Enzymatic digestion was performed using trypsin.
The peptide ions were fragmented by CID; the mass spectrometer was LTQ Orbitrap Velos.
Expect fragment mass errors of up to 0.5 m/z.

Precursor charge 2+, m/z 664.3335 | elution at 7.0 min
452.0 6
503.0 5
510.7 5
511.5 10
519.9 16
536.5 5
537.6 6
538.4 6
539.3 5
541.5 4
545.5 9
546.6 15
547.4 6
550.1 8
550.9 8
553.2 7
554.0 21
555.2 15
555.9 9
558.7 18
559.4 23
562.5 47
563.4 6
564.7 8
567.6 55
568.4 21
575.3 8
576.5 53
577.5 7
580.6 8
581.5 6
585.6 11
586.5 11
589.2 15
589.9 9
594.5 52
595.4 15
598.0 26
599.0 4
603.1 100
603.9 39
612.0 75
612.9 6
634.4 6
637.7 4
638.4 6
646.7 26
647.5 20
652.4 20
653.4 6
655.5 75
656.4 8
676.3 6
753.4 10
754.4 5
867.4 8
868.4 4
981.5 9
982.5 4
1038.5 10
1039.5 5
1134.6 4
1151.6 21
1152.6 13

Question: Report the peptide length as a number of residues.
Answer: 13 amino acid residues.

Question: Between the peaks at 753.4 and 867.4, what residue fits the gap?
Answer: Spacing 114.0 -> asparagine (N), residue mass 114.0.

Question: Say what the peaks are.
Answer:
575.3: y6
676.3: y7
652.4: b6
753.4: b7
867.4: b8
981.5: b9
1038.5: b10
519.9: b10^2
1151.6: b11
576.5: b11^2
612.0: b12^2
634.4: b6-H2O
1134.6: b11-NH3
655.5: precursor-H2O^2
653.4: b6+i
754.4: b7+i
868.4: b8+i
982.5: b9+i
1039.5: b10+i
1152.6: b11+i

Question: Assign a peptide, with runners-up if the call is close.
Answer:
1. LSHNSLTNNGLAS - 0.99